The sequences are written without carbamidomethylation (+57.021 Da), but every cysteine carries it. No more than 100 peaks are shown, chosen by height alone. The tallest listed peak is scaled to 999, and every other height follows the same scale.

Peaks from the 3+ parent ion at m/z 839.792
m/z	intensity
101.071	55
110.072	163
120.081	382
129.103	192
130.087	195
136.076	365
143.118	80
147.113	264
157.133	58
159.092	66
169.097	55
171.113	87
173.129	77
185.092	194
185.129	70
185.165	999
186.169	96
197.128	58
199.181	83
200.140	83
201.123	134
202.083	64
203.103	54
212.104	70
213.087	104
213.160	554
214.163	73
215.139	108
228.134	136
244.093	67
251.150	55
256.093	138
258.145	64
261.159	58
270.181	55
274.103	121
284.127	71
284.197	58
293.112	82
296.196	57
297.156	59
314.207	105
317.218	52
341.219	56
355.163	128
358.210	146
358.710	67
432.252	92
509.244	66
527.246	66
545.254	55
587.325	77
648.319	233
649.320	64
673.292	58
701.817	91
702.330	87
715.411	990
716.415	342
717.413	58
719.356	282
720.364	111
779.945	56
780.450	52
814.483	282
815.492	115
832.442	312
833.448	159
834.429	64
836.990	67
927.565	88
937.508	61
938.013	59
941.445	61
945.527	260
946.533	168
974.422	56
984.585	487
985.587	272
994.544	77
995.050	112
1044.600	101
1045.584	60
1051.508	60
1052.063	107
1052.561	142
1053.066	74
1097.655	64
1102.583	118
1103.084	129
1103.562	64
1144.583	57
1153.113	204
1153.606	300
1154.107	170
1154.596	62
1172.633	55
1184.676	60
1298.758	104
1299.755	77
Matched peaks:
185.165 → a2
715.411 → y6
213.160 → b2
984.585 → y9
120.081 → imm. F
716.415 → y6 M+1
1153.606 → y21^2 M+1
814.483 → y7
985.587 → y9 M+1
147.113 → y1
1153.113 → y21^2
130.087 → y1-NH3
185.092 → int. PS
129.103 → y1-H2O
1154.107 → y21^2 M+2
358.210 → y6^2
1052.561 → y19^2 M+1
228.134 → int. IN
201.123 → int. SI
1103.084 → y20^2 M+1
1102.583 → y20^2
815.492 → y7 M+1
995.050 → y18^2 M+1
215.139 → int. LT
1052.063 → y19^2
314.207 → b3
1298.758 → y12
186.169 → a2 M+1
432.252 → y3
927.565 → y8
171.113 → int. IG
200.140 → int. IN-CO
143.118 → int. IG-CO
994.544 → y18^2
173.129 → int. SI-CO
1299.755 → y12 M+1
1053.066 → y19^2 M+2
214.163 → b2 M+1
358.710 → y6^2 M+1
202.083 → int. NS
1097.655 → y10
258.145 → y2-H2O
941.445 → b9-H2O
284.197 → int. IGI
717.413 → y6 M+2
261.159 → int. LF
197.128 → int. VP
296.196 → b3-H2O
1144.583 → y21-NH3^2
779.945 → y14^2
270.181 → int. GIV
203.103 → int. TT
780.450 → y14^2 M+1
What it could be:
  VLTTDNSDLFINSIGIVPSVREK	99%
Modifications: none | Elemental formula: C111H185N29O37 | Calculated mass: 2516.3486 Da | Species: Homo sapiens | Neutral mass: 2516.354 Da

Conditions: The material is from Homo sapiens. The sample: method: Q Exactive, LC-MS/MS. Fragmented by HCD.